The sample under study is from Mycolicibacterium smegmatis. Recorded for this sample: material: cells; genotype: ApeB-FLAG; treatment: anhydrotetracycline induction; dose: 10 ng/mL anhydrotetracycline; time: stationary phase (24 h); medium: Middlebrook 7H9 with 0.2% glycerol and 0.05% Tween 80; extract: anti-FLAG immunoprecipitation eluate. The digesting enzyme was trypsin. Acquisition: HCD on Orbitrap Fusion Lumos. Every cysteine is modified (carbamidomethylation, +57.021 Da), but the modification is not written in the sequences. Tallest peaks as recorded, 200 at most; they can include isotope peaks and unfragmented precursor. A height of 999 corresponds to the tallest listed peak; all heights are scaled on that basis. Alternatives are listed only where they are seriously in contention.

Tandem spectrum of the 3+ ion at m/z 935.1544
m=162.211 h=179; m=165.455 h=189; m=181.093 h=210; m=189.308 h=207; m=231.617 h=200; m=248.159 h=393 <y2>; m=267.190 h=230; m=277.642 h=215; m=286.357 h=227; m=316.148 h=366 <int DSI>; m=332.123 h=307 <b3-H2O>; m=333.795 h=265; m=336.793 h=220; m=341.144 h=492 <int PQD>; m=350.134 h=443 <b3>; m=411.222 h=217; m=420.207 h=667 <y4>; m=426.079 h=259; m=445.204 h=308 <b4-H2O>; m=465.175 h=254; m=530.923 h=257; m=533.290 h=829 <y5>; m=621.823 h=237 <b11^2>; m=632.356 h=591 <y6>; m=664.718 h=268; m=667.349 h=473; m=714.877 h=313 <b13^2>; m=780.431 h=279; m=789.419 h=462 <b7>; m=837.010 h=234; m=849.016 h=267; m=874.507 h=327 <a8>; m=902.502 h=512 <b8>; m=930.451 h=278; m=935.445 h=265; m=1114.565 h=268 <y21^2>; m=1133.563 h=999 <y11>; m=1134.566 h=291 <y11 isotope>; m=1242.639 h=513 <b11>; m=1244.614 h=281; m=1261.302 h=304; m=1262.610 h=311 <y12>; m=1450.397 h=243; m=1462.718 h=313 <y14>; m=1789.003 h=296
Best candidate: FDSILGRLPQDVSLEGDDTIVIGDTK
Assignment confidence: 99%
Modified residues: none; Elemental formula: C122H199N31O44; Theoretical neutral mass: 2802.4287 Da; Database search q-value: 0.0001; Source protein: Glyceraldehyde-3-phosphate dehydrogenase (gapA, A0QWW2); Protein positions: 53-78; Species: Mycolicibacterium smegmatis; Neutral mass: 2802.441 Da